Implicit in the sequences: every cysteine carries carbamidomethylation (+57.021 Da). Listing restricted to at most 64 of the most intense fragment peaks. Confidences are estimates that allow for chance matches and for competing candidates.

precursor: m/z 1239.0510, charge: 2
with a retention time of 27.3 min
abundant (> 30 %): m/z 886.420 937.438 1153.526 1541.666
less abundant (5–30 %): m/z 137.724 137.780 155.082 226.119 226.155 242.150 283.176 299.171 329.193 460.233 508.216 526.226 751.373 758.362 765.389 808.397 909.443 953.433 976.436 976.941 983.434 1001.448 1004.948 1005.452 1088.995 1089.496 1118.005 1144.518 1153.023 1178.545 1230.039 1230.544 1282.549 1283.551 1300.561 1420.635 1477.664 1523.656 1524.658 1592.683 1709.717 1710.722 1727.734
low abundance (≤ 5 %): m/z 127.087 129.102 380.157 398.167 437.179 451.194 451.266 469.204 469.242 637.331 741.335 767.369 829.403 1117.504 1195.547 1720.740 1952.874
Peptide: GDAGPAGPKGEPGSP[Oxidation]GENGAP[Oxidation]GQMGPR
P(correct): 40%
Other contenders: none
Measured neutral mass: 2476.087 Da
Assignments: 127.087 -> internal GP-CO | 155.082 -> internal GP | 226.119 -> internal AGP | 226.155 -> internal PK | 283.176 -> internal GPK | 329.193 -> y(3) | 380.157 -> b(5)-H2O | 398.167 -> b(5) | 451.194 -> b(6)-H2O | 451.266 -> internal PAGPK | 460.233 -> y(4) | 469.204 -> b(6) | 508.216 -> b(7)-H2O | 526.226 -> b(7) | 741.335 -> y(7)-NH3 | 751.373 -> b(9) | 758.362 -> y(7) | 808.397 -> b(10) | 829.403 -> y(8) | 886.420 -> y(9) | 909.443 -> a(11) | 937.438 -> b(11) | 983.434 -> y(10)-NH3 | 1144.518 -> y(25)-NH3++ | 1178.545 -> b(14) | 1230.544 -> precursor-NH3++ | 1282.549 -> y(13)-NH3 | 1283.551 -> y(13)-NH3 13C | 1477.664 -> b(17) | 1523.656 -> y(16)-NH3 | 1524.658 -> y(16)-NH3 13C | 1709.717 -> y(18)-NH3

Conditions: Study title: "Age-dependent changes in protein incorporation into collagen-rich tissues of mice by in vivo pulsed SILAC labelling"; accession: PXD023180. The sample originates from Mus musculus. The sample: treatment: pulsed SILAC heavy lysine diet. Proteins were cut into peptides with trypsin. Frag. method: HCD.